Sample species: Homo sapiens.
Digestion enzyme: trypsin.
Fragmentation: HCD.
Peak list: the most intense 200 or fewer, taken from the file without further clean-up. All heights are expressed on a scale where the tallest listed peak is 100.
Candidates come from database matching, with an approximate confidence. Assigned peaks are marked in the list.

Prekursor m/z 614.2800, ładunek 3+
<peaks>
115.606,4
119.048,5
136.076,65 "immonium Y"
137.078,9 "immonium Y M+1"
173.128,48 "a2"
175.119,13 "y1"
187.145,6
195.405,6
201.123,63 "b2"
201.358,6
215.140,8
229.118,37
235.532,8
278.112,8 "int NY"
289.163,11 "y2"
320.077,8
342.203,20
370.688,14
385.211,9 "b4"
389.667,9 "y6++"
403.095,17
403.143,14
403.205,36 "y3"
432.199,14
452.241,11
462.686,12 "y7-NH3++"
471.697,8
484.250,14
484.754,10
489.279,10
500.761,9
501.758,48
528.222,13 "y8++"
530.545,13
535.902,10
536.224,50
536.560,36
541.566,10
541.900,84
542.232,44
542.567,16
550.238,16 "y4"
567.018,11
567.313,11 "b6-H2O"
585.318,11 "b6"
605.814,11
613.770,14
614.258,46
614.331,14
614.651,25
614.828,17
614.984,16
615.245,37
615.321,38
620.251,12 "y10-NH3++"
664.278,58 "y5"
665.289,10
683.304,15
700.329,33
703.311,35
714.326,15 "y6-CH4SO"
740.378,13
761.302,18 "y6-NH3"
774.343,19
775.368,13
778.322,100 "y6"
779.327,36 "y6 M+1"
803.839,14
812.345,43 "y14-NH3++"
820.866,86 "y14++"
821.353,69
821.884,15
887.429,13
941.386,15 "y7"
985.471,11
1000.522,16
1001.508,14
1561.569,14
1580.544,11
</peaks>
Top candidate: ISPSSLSNNYNNM[Oxidation]NNR
Confidence: 0.99
Modified residues: oxidation on M13
Formula: C73H117N25O29S
Theoretical neutral mass: 1839.8170 Da
Mass error: +0.6 ppm
Bonds covered: 11 of 15
Protein's organism: Homo sapiens
Neutral mass: 1839.818 Da